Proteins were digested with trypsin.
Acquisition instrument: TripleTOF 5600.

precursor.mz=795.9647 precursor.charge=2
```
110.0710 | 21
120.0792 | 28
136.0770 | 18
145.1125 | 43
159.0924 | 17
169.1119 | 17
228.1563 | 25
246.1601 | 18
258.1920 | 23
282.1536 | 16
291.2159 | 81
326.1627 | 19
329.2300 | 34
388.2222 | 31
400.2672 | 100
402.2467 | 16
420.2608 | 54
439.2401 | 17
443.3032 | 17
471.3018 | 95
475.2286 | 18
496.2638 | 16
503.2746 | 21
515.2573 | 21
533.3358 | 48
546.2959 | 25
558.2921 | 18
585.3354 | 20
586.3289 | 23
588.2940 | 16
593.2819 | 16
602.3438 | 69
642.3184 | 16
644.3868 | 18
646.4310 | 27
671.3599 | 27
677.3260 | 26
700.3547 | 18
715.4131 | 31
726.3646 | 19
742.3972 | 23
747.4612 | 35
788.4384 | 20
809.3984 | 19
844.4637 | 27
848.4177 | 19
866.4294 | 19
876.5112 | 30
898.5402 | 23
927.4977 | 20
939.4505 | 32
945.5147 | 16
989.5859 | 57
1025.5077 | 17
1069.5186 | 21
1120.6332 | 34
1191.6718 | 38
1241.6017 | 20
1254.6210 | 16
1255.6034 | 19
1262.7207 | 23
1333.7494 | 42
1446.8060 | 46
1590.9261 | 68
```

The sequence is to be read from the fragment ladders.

The precursor's neutral mass is 1589.915 Da, given m/z 795.9647 and charge 2+.

y ions, from the C-terminus, starting at water plus a proton (19.018):
y1 291.2159: +272.1981 = K(+144.10)
y2 420.2608: +129.0449 = E
y3 533.3358: +113.0750 = L/I
y4 646.4310: +113.0952 = L/I
y5 747.4612: +101.0302 = T
y6 876.5112: +129.0500 = E
y7 989.5859: +113.0747 = L/I
y8 1120.6332: +131.0473 = M
y9 1191.6718: +71.0386 = A
y10 1262.7207: +71.0489 = A
y11 1333.7494: +71.0287 = A
Spacing between the final y ion and MH+: 257.17 = L/I with the terminal +144.10

b series from the N-terminal end, starting value H+ (1.007):
b1 258.1920: +257.1847 = L/I with the terminal +144.10
b2 329.2300: +71.0380 = A
b3 400.2672: +71.0372 = A
b4 471.3018: +71.0346 = A
b5 602.3438: +131.0420 = M
b7 844.4637: +242.1199 = a mass that would fit E + L/I, or N + Q
b8 945.5147: +101.0510 = T

The peptide in the match is [+144.1021]-LAAAMLETLLEK[+144.1021], at 1589.931 Da by calculation. Caveat: nothing in these steps tells L from I.

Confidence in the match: 0.99
Peak labels: 291.2159 is y_1 +K[+144.1021]; 420.2608 is y_2 +E; 533.3358 is y_3 +L; 646.4310 is y_4 +L; 747.4612 is y_5 +T; 876.5112 is y_6 +E; 989.5859 is y_7 +L; 1120.6332 is y_8 +M; 1191.6718 is y_9 +A; 1262.7207 is y_10 +A; 1333.7494 is y_11 +A; 258.1920 is b_1 +[+144.1021]-L; 329.2300 is b_2 +A; 400.2672 is b_3 +A; 471.3018 is b_4 +A; 602.3438 is b_5 +M; 844.4637 is b_7 +LE; 945.5147 is b_8 +T; 402.2467 is y_2-H2O; 927.4977 is b_8-H2O; 1590.9261 is p